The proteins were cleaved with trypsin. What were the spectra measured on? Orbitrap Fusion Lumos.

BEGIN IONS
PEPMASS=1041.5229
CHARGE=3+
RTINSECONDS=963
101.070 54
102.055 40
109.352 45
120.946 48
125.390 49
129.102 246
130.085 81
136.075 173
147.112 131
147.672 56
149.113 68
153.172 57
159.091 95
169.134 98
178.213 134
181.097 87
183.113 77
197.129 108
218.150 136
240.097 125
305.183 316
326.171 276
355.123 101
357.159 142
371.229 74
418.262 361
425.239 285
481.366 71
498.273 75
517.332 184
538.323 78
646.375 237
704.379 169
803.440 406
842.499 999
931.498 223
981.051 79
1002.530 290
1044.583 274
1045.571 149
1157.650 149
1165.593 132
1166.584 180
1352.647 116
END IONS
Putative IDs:
1) KLEFWVQILEQNENGEYC(+57.02)PVEVISAK 99%
Modifications: carbamidomethylation on C18; Calculated monoisotopic mass: 3121.5430 Da; Mass error: +1.2 ppm; Matched intensity: 79%; Cleavages seen: 15 of 25; Precursor neutral mass: 3121.547 Da; Order not shown by the fragments: K1-E3, F4-W5, E10-E16, P19-V20
Peaks accounted for:
  147.112 y1
  218.150 y2
  305.183 y3
  418.262 y4
  517.332 y5
  646.375 y6
  842.499 y8
  1002.530 y9
  1165.593 y10
  371.229 b3
  704.379 b5
  803.440 b6
  931.498 b7
  1044.583 b8
  1157.650 b9
  129.102 y1-H2O
  130.085 y1-NH3
  169.134 int PV-CO
  197.129 int PV
  326.171 int PVE
  357.159 int C(+57.02)PV
  425.239 int PVEV
  538.323 int PVEVI
  101.070 imm(Q)
  102.055 imm(E)
  136.075 imm(Y)
  159.091 imm(W)